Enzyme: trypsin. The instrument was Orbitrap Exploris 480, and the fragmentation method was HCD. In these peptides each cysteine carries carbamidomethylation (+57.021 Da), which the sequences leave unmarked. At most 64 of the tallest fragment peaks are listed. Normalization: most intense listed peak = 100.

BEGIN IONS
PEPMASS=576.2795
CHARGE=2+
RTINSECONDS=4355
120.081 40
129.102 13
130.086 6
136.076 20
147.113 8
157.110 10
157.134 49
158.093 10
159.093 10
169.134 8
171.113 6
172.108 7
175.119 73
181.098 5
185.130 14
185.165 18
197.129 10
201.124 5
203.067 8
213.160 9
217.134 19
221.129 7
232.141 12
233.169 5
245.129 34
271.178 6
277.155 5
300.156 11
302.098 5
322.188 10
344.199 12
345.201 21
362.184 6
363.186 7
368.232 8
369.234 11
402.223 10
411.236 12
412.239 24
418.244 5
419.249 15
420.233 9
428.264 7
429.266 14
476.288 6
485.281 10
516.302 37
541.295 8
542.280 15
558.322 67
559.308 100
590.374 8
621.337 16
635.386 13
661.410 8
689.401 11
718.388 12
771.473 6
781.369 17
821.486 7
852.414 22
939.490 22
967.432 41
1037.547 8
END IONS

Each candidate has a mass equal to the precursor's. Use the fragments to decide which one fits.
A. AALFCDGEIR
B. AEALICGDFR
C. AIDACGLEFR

C
Count the b and y ions that match: 1 for A, 2 for B and 7 for C.

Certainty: 99%
Peaks accounted for: 175.119 y(1) | 322.188 y(2) | 621.337 y(5) | 781.369 y(6) | 967.432 y(8) | 185.130 b(2) | 300.156 b(3) | 157.110 y(1)-H2O | 158.093 y(1)-NH3 | 157.134 a(2) | 120.081 imm(F)